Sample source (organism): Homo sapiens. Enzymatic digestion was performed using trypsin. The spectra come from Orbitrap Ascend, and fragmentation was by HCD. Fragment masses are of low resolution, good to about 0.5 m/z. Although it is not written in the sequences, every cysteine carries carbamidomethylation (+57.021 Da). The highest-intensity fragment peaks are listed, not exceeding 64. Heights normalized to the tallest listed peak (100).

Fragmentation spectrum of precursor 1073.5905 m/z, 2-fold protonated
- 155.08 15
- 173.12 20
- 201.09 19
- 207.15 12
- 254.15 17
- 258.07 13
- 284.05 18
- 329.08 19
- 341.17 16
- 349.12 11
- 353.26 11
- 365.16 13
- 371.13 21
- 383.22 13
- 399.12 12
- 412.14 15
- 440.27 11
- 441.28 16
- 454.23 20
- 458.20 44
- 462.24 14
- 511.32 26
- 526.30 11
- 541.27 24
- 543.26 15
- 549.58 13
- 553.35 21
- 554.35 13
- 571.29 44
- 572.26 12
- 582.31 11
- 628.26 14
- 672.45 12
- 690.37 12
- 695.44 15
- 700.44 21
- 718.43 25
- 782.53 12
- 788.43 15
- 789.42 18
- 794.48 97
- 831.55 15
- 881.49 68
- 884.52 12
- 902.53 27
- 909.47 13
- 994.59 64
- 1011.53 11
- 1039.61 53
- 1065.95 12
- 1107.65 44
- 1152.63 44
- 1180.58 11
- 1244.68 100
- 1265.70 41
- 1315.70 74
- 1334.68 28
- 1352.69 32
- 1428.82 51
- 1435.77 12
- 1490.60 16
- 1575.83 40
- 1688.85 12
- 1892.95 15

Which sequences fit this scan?
SLQELFLAHILSPWGAEVK[Label:13C(6)15N(2)] (0.99)

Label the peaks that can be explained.
155.08  y1
173.12  a2
201.09  b2
254.15  y2
329.08  b3
365.16  y3-H2O
383.22  y3
440.27  b4-H2O
441.28  b4-NH3
454.23  y4
458.20  b4
511.32  y5
543.26  a5
553.35  b5-H2O
571.29  b5
572.26  b5 isotope
690.37  a6
700.44  b6-H2O
718.43  b6
788.43  y14++
794.48  y7
831.55  b7
881.49  y8
884.52  b8-H2O
902.53  b8
909.47  y16++
994.59  y9
1011.53  a9
1039.61  b9
1107.65  y10
1152.63  b10
1244.68  y11
1265.70  b11
1315.70  y12
1334.68  b12-H2O
1352.69  b12
1428.82  y13
1575.83  y14
1688.85  y15
1892.95  b17

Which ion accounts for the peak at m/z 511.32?
m/z 511.32 is labelled y5, which refers to the last 5 residues (GAEVK), charge 1+.

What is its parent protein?
Poly [ADP-ribose] polymerase 1 (PARP1, P09874), residues 468 to 486.

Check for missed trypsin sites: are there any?
Count: 0.

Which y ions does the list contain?
y1, y2, y3, y4, y5, y7, y8, y9, y10, y11, y12, y13, y14, y15 and y16.